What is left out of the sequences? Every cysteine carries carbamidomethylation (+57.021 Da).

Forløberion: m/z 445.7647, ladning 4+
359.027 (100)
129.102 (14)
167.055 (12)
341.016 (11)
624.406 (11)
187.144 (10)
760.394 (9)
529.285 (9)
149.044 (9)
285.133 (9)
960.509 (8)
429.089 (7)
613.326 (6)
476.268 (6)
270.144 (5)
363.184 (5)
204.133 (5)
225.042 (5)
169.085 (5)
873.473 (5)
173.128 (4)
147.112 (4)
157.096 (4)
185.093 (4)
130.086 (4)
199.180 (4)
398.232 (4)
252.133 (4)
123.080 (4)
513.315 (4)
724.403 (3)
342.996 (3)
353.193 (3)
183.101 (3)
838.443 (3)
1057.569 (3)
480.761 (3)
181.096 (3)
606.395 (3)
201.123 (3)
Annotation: 129.102 -> y(1)-H2O | 624.406 -> b(6) | 760.394 -> y(6) | 529.285 -> y(9) 2+ | 960.509 -> y(8) | 613.326 -> y(5) | 476.268 -> y(4) | 270.144 -> int(PTA) | 363.184 -> y(3) | 873.473 -> y(7) | 147.112 -> y(1) | 130.086 -> y(1)-NH3 | 199.180 -> a(2) | 252.133 -> int(PTA-H2O) | 353.193 -> y(9) 3+ | 1057.569 -> y(9) | 480.761 -> y(8) 2+ | 606.395 -> b(6)-H2O
Best candidate: LLKPTAVPSIFHLSEK
Estimated confidence: 99%
Also possible: none close
Monoisotopic mass: 1779.0295 Da
Bonds covered: 9 of 15
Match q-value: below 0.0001
Organism: Mus musculus
Precursor neutral mass: 1779.030 Da

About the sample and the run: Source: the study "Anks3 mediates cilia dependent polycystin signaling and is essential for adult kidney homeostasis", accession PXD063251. Source species: Mus musculus. Experimental condition: strain: Pkd1 flox/flox; Pax8rtTA; TetOCre; material: primary kidney cell culture; extract: anti-Anks3 immunoprecipitate, 75 kDa gel band. Protein cleavage by trypsin. These spectra were measured on Q Exactive Plus.